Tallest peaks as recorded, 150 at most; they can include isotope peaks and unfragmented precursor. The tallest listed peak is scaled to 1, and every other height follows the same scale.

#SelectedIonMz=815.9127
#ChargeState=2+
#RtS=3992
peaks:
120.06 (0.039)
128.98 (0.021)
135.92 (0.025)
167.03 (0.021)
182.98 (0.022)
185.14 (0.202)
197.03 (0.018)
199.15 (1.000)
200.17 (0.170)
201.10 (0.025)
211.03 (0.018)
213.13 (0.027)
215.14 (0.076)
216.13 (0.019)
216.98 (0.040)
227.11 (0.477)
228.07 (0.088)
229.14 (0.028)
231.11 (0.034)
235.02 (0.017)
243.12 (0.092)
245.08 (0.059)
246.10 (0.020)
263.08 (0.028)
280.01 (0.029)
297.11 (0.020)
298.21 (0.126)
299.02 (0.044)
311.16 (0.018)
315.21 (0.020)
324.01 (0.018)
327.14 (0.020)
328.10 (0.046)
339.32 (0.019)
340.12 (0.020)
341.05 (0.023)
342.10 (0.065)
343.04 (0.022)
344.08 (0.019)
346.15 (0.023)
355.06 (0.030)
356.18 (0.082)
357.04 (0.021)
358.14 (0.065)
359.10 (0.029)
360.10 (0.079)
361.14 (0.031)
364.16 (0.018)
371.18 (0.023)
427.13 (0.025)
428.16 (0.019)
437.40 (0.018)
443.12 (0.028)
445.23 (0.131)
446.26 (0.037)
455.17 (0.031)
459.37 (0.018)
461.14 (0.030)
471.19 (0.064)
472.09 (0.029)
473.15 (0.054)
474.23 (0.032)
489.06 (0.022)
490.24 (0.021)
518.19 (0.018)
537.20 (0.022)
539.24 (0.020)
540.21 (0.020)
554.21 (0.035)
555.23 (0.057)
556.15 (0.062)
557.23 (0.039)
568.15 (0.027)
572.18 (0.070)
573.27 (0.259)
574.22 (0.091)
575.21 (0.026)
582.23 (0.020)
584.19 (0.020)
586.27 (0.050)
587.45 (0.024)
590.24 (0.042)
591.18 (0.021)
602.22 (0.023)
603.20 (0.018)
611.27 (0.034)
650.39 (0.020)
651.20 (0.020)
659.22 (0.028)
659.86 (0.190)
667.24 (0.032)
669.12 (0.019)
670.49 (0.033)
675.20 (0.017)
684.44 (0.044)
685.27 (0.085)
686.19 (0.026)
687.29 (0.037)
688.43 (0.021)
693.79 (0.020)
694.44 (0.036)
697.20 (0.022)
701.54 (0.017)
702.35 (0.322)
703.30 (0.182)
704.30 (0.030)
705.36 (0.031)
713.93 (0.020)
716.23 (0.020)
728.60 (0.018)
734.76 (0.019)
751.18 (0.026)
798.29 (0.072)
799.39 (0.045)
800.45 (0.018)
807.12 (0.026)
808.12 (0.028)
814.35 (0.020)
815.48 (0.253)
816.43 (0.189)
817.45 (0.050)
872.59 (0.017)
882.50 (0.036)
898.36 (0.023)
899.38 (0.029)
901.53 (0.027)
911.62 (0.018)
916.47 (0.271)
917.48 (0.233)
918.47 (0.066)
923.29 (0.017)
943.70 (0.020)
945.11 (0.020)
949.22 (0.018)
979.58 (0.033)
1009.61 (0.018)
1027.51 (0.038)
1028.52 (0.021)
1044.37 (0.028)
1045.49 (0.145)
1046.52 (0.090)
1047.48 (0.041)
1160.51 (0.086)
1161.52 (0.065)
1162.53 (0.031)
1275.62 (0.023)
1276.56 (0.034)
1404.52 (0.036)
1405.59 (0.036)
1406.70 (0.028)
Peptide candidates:
* LLEDDETLEQFLR(+10.01) (0.99)
Calculated monoisotopic mass: 1629.8125 Da | Bond coverage: 10 of 12 | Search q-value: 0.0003 | Order taken from the database: T7-L8
Interpreted peaks: 185.14 is y1 | 298.21 is y2 | 445.23 is y3 | 573.27 is y4 | 702.35 is y5 | 916.47 is y7 | 1045.49 is y8 | 1160.51 is y9 | 1275.62 is y10 | 1404.52 is y11 | 227.11 is b2 | 356.18 is b3 | 471.19 is b4 | 586.27 is b5 | 685.27 is y5-17 | 1027.51 is y8-18 | 568.15 is b5-18 | 697.20 is b6-18 | 798.29 is b7-18 | 199.15 is a2 | 328.10 is a3 | 443.12 is a4 | 687.29 is a6 | 120.06 is immonium F | 357.04 is b3 iso1 | 446.26 is y3 iso1 | 574.22 is y4 iso1 | 587.45 is b5 iso1 | 686.19 is y5-17 iso1 | 703.30 is y5 iso1 | 799.39 is b7-18 iso1 | 1046.52 is y8 iso1 | 1161.52 is y9 iso1 | 1405.59 is y11 iso1

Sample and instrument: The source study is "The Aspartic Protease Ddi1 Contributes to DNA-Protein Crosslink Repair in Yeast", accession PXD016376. Biological source: Saccharomyces cerevisiae. The sample: material: chromatin fraction. Enzymatic digestion was performed using trypsin. MS/MS on Orbitrap Fusion, fragmentation by HCD. Fragment masses are of low resolution, good to about 0.5 m/z.